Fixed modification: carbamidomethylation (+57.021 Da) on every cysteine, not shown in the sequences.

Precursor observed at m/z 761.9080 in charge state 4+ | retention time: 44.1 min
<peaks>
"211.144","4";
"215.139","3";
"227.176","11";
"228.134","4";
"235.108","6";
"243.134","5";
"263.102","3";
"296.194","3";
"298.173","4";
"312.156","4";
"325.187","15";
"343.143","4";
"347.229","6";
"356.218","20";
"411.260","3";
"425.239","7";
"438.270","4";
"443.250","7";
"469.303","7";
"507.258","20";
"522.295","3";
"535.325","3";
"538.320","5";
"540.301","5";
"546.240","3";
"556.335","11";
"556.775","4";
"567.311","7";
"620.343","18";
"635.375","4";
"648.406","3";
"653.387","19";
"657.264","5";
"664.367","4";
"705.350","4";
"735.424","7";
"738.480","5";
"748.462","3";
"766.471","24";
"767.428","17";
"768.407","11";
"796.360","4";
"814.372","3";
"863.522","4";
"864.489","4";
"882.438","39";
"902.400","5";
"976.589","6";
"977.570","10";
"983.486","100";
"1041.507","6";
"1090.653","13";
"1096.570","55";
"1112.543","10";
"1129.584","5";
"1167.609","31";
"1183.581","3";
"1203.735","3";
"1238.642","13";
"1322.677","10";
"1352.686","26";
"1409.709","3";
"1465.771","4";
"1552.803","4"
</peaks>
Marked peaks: y3 +SLK 347.23; y4 +C 507.26; y5 +L 620.34; y7 +DF 882.44; y8 +T 983.49; y9 +I 1096.57; y10 +A 1167.61; y11 +A 1238.64; y12 +N 1352.69; y13 +I 1465.77; y14 +S 1552.80; y25(2+) 1409.71; b2 +LL 227.18; b3 +E 356.22; b4 +I 469.30; b5 +S 556.34; b6 +P 653.39; b7 +L 766.47; b8 +P 863.52; b10 +IN 1090.65; b11 +I 1203.74; b5-H2O 538.32; b6-H2O 635.38; b7-H2O 748.46; a7 738.48; int. PL 211.14; int. IT 215.14; int. IN 228.13; int. DF-CO 235.11; int. LE 243.13; int. DF 263.10; int. PIN 325.19; int. ISPL 411.26; int. LPIN 438.27; int. LEIS 443.25; int. PLPIN 535.33; int. PINIE 567.31; int. PLPINI 648.41
Call: LLEISPLPINIECSINAAITDFLCSLK (firm, 99%)
Formula: C136H226N32O42S2
Calculated monoisotopic mass: 3043.5974 Da
Bond coverage: 20 of 26
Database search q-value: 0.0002
Protein: Pyridoxine 5'-phosphate synthase (pdxJ, A0A6F8EW83)
Residues: 59-85
Organism: Helicobacter pylori
Observed mass: 3043.603 Da

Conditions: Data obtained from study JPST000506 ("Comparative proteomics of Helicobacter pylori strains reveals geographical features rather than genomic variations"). Sample details: organism: Helicobacter pylori. Protease for the digest: trypsin.